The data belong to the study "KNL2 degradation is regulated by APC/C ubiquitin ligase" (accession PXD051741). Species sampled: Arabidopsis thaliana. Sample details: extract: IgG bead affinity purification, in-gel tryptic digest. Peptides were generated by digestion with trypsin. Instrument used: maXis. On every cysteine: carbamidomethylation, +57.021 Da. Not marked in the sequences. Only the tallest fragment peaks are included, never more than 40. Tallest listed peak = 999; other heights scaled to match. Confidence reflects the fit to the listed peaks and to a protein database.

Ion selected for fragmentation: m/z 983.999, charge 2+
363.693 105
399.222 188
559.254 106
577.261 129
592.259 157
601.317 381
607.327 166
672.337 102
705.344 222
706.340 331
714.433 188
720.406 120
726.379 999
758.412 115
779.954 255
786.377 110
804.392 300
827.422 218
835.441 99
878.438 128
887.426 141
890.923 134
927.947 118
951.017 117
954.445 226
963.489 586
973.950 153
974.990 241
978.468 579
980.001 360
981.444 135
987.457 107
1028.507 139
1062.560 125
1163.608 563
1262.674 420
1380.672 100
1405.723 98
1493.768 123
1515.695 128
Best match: IGDGSFQVTVQDISTMLR 0.90
Mods: none | Chemical formula: C84H139N23O29S | Monoisotopic mass: 1965.9830 Da | Cleavages seen: 8 of 17 | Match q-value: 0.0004 | Observed mass: 1965.983 Da | Specificity: one end was not made by the enzyme
Fragment annotation:
| m/z | ion |
|---|---|
| 559.25 | b(6)-H2O |
| 577.26 | b(6) |
| 607.33 | y(5) |
| 720.41 | y(6) |
| 786.38 | b(8)-H2O |
| 804.39 | b(8) |
| 835.44 | y(7) |
| 887.43 | b(9)-H2O |
| 963.49 | y(8) |
| 974.99 | precursor-H2O^2+ |
| 1062.56 | y(9) |
| 1163.61 | y(10) |
| 1262.67 | y(11) |